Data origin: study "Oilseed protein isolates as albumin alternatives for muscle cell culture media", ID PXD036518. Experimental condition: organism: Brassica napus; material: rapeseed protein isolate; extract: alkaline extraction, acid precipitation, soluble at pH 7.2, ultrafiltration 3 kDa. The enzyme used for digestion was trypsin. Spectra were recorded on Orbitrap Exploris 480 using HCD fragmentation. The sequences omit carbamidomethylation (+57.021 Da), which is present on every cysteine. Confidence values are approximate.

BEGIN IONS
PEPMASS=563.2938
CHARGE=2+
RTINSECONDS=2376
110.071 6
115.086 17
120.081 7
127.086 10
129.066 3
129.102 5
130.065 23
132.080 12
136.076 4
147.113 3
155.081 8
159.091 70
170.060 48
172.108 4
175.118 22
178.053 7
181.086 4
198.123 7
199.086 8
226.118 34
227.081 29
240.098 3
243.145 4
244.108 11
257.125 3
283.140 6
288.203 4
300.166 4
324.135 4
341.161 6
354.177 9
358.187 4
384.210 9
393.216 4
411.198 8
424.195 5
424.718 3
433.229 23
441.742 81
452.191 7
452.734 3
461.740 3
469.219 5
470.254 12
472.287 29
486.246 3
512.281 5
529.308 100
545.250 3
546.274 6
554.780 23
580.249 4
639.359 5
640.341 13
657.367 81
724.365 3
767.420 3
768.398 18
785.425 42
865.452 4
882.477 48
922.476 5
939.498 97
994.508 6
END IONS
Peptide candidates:
1) WGPQQGPSLR (high)
PTMs: none
Elemental formula: C50H76N16O14
Mass error: +0.3 ppm
Matched intensity: 78%
Bonds covered: 8 of 9
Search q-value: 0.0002
Cleavage: one end was not made by the enzyme
Order taken from the database: P7-S8
Fragment annotation:
127.09: internal GP-CO
155.08: internal GP
159.09: imm(W)
175.12: y1
198.12: internal PQ-CO
226.12: internal PQ
244.11: b2
257.13: internal QQ
283.14: internal GPQ
288.20: y2
341.16: b3
354.18: internal PQQ
384.21: y7-H2O^2
393.22: y7^2
411.20: internal GPQQ
433.23: y8-NH3^2
441.74: y8^2
452.19: b4-NH3
461.74: y9-NH3^2
469.22: b4
470.25: y9^2
472.29: y4
512.28: y5-NH3
529.31: y5
554.78: p-NH3^2
580.25: b5-NH3
639.36: y6-H2O
640.34: y6-NH3
657.37: y6
767.42: y7-H2O
768.40: y7-NH3
785.43: y7
865.45: y8-NH3
882.48: y8
922.48: y9-NH3
939.50: y9